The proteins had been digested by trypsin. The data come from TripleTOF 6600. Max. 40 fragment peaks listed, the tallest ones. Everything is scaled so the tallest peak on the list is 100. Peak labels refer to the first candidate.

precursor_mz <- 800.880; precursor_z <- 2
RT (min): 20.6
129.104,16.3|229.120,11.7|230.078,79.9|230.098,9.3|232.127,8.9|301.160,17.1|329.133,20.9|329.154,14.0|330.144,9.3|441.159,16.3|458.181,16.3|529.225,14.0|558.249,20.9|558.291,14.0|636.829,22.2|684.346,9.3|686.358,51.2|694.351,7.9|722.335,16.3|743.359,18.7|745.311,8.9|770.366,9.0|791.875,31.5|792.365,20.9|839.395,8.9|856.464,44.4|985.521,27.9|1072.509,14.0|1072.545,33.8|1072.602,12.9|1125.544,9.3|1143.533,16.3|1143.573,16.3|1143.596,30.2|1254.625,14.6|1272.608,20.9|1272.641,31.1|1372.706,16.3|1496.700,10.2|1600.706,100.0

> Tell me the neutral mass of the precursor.
Computed: 1599.745 Da. Method: (m/z − 1.00728) × 2.

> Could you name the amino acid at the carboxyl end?
Arginine (R)

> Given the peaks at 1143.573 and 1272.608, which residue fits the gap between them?
Difference 129.035, in line with glutamate (E) (residue mass 129.043).

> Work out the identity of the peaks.
- 686.358: y5
- 856.464: y7 +GI
- 985.521: y8 +E
- 1072.545: y9 +S
- 1143.573: y10 +A
- 1272.608: y11 +E
- 743.359: y13++ +NV
- 230.078: b2 +DN
- 458.181: b4 +VE
- 529.225: b5 +A
- 745.311: b7 +SE
- 1254.625: y11-H2O
- 441.159: b4-NH3
- 791.875: p-H2O++
- 792.365: p-NH3++

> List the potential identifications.
DNVEASEGIKYYGR
P(correct): 99%

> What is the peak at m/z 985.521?
At m/z 985.521 the ion is y8, which denotes the last 8 residues (EGIKYYGR), charge 1+.